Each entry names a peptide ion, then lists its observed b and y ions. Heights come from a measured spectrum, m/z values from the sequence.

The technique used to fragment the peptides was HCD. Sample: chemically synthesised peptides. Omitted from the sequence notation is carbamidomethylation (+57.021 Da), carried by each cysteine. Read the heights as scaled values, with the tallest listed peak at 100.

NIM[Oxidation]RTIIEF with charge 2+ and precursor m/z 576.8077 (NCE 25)
858.487(100.0) b_7
745.403(69.7) b_6
166.086(41.6) y_1
987.529(37.4) b_8
494.268(26.7) b_8 2+
925.481(25.4) y_7
295.129(24.3) y_2
373.205(20.4) b_6 2+
429.747(18.0) b_7 2+
228.134(12.2) b_2
408.213(9.5) y_3
632.318(8.5) b_5
778.446(5.3) y_6
316.663(5.2) b_5 2+
531.271(2.7) b_4
375.170(2.7) b_3
519.786(1.9) y_8 2+
521.297(0.6) y_4
1038.565(0.5) y_8
622.345(0.4) y_5

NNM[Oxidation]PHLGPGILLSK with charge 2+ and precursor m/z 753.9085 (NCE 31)
1131.688(100.0) y_11
784.493(81.5) y_8
234.145(67.3) y_2
229.093(52.3) b_2
376.129(46.3) b_3
347.229(37.8) y_3
1047.504(37.3) b_10
566.348(32.3) y_11 2+
897.577(31.8) y_9
723.324(28.7) b_6
147.113(26.6) y_1
460.313(25.9) y_4
1160.588(25.8) b_11
524.256(21.1) b_10 2+
639.866(20.5) y_12 2+
696.887(17.6) y_13 2+
1273.672(17.4) b_12
580.798(17.0) b_11 2+
727.471(16.6) y_7
517.821(13.2) y_10 2+
780.346(12.0) b_7
1034.636(11.2) y_10
610.240(10.9) b_5
467.714(5.0) b_9 2+
1278.724(4.8) y_12
680.856(4.6) b_13 2+

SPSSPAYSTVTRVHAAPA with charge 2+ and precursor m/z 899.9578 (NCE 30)
806.908(100.0) b_16 2+
187.108(54.6) y_2
771.389(47.3) b_15 2+
1440.759(40.0) y_14
807.915(38.5) y_16 2+
1109.606(32.0) y_11
720.883(28.1) y_14 2+
185.092(24.5) b_2
359.156(18.4) b_4
735.870(17.0) b_14 2+
1022.574(14.7) y_10
1272.670(14.6) y_12
822.458(13.5) y_8
258.145(12.2) y_3
272.124(12.1) b_3
856.442(11.4) y_17 2+
764.399(11.4) y_15 2+
466.241(10.2) y_5
690.309(8.8) b_7
1612.808(8.7) b_16
1614.823(7.7) y_16
921.526(7.6) y_9
527.246(7.1) b_6
1343.707(5.9) y_13
1333.675(5.7) b_13

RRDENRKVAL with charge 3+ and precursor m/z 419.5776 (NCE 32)
214.622(100.0) b_3 2+
132.102(64.6) y_1
203.139(41.8) y_2
829.489(31.8) y_7
563.315(27.2) b_9 2+
279.143(23.0) b_4 2+
527.797(19.6) b_8 2+
478.263(19.1) b_7 2+
700.446(15.3) y_6
157.108(11.2) b_2 2+
428.236(9.3) b_3
313.210(8.9) b_2
350.727(8.6) y_6 2+
415.248(8.3) y_7 2+
430.302(7.7) y_4
336.165(6.5) b_5 2+
944.516(6.3) y_8

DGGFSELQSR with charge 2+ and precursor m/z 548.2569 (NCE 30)
719.368(100.0) y_6
230.077(32.8) b_3
503.294(27.0) y_4
632.336(26.8) y_5
390.210(15.1) y_3
866.437(13.3) y_7
173.056(11.9) b_2
262.151(10.2) y_2
923.458(7.6) y_8
377.146(4.0) b_4
433.722(3.4) y_7 2+
175.119(2.9) y_1
464.178(1.9) b_5
360.188(1.3) y_6 2+
593.220(1.1) b_6
706.304(0.5) b_7

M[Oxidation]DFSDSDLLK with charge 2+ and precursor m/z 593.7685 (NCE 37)
263.070(100.0) b_2
777.399(89.6) y_7
147.113(85.9) y_1
260.197(70.4) y_2
575.340(49.0) y_5
373.281(45.7) y_3
410.138(36.3) b_3
690.367(35.4) y_6
924.467(28.7) y_8
488.308(15.2) y_4
1039.494(12.9) y_9
814.256(4.0) b_7
612.197(3.5) b_5
497.170(2.9) b_4
699.229(0.9) b_6

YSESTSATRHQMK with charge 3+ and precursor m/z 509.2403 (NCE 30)
681.825(100.0) y_12 2+
136.075(98.1) imm(Y)
638.309(56.2) y_11 2+
573.788(41.0) y_10 2+
251.103(13.5) b_2
530.272(12.2) y_9 2+
147.113(7.9) y_1
479.748(7.9) y_8 2+
278.153(6.3) y_2
958.489(5.9) y_8
800.420(4.7) y_6
690.304(4.4) b_12 2+
1059.536(2.3) y_9
871.457(2.2) y_7
406.212(1.2) y_3

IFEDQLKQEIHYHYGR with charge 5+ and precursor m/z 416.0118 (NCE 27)
605.964(100.0) y_14 3+
562.950(90.6) y_13 3+
416.696(30.9) y_6 2+
532.263(28.5) y_4
665.836(28.5) y_10 2+
695.326(26.6) y_5
395.204(19.9) y_3
601.789(19.7) y_9 2+
473.238(19.0) y_7 2+
722.378(17.0) y_11 2+
444.227(13.5) y_10 3+
348.167(13.0) y_5 2+
481.921(9.2) y_11 3+
524.607(9.1) y_12 3+
537.759(8.0) y_8 2+
832.385(7.6) y_6
232.140(7.4) y_2
266.635(6.7) y_4 2+
561.283(6.3) b_13 3+
261.160(5.6) b_2
175.119(3.8) y_1
315.828(3.2) y_7 3+
198.106(2.6) y_3 2+
945.469(1.8) y_7
1131.568(1.7) b_9
390.202(1.7) b_3
786.408(1.3) y_12 2+
633.288(1.0) b_5

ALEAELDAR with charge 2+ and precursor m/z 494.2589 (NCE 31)
803.389(100.0) y_7
674.347(77.4) y_6
185.128(47.7) b_2
246.156(42.1) y_2
603.310(30.7) y_5
474.267(27.2) y_4
361.183(22.1) y_3
314.171(12.0) b_3
175.119(8.5) y_1
385.208(2.7) b_4
916.473(2.4) y_8
514.251(0.7) b_5
458.740(0.6) y_8 2+

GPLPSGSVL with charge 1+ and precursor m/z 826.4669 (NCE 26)
559.309(100.0) y_6
695.372(21.1) b_8
596.304(7.7) b_7
509.272(4.8) b_6
672.393(4.2) y_7
452.250(3.4) b_5
268.166(2.8) b_3
155.081(2.0) b_2
365.218(1.5) b_4
462.256(0.8) y_5
375.224(0.5) y_4

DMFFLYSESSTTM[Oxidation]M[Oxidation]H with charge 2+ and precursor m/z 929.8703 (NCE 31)
394.143(100.0) b_3
247.075(72.2) b_2
1042.382(36.4) y_9
1205.445(35.7) y_10
541.212(33.8) b_4
826.307(21.2) y_7
156.077(19.3) y_1
450.148(14.9) y_3
303.112(13.4) y_2
551.195(12.9) y_4
739.275(12.6) y_6
654.296(11.2) b_5
955.350(11.0) y_8
652.243(10.1) y_5
1318.529(9.9) y_11
1465.597(4.9) y_12